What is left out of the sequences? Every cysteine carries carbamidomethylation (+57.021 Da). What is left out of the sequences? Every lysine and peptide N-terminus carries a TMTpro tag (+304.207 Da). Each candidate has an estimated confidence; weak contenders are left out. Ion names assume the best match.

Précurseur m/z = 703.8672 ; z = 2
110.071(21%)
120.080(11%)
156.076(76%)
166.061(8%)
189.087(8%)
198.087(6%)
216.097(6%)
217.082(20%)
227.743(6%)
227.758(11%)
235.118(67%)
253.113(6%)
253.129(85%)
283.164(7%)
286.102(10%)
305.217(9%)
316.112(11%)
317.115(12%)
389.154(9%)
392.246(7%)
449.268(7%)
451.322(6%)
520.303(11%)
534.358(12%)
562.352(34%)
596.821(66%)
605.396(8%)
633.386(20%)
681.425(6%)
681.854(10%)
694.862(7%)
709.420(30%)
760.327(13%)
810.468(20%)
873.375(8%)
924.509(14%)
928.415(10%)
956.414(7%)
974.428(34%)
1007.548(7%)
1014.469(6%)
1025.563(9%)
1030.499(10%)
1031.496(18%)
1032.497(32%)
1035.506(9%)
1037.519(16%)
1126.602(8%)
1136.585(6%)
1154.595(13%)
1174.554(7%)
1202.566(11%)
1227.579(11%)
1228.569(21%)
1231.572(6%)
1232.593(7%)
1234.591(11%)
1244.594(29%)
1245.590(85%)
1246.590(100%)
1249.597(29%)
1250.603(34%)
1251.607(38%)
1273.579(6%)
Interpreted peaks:
156.076 y1 +H
253.129 y2 +P
392.246 b1 +S
449.268 b2 +G
562.352 b3 +L
709.420 b4 +F
810.468 b5 +T
924.509 b6 +N
1025.563 b7 +T
1154.595 b8 +E
235.118 y2-H2O
1007.548 b7-H2O
1136.585 b8-H2O
534.358 a3
681.425 a4
1126.602 a8
694.862 precursor-H2O^2
110.071 Imm-H
120.080 Imm-F
305.217 cleaved tag
Candidates:
- SGLFTNTEPH (firm)
Modified residues: only the fixed ones | Mass error: +2.6 ppm | Intensity explained: 36% | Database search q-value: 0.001 | Protein match: Nuclear pore complex protein Nup107 (NUP107, P57740) | Residues: 119-128 | Species: Homo sapiens | Cleavage: one end was not made by the enzyme | Order taken from the database: none

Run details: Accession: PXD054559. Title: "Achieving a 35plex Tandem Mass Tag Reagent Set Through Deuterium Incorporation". Material from Homo sapiens was analysed. Recorded for this sample: material: cells. The sample was digested using trypsin. Fragment ions were generated by HCD.